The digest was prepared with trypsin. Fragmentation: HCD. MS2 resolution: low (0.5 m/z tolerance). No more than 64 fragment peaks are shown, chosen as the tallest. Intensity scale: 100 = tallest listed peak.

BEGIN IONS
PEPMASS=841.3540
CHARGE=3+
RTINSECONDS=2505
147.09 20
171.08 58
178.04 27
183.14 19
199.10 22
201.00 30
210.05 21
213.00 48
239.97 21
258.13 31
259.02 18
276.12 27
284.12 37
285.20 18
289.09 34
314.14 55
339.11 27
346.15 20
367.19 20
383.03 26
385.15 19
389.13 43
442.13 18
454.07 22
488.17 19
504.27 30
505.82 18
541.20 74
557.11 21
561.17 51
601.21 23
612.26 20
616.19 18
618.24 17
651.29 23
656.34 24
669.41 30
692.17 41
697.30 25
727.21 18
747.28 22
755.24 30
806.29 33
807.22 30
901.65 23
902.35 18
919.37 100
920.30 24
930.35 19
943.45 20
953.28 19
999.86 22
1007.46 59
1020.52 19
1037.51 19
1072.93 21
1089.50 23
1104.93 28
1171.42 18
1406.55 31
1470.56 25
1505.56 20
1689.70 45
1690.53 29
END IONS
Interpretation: TPDAVDGC(cam)HVSC(cam)SELM(ox)ENDIEK (0.99)
PTMs: carbamidomethylation on C8, carbamidomethylation on C12 and oxidation on M16
Monoisotopic mass: 2521.0407 Da
Backbone bonds with an ion: 14 of 21
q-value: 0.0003
Precursor neutral mass: 2521.040 Da
Interpreted peaks:
147.09 → y1
171.08 → a2
199.10 → b2
258.13 → y2-H2O
276.12 → y2
314.14 → b3
367.19 → b4-H2O
385.15 → b4
389.13 → y3
504.27 → y4
561.17 → b11-H2O^2+
601.21 → y5-NH3
612.26 → y10^2+
618.24 → y5
656.34 → b7
692.17 → y11^2+
747.28 → y6
953.28 → b9 or b17^2+
1007.46 → y8
1104.93 → y19^2+
1470.56 → y12
1689.70 → y14-NH3
1690.53 → y14-NH3 iso1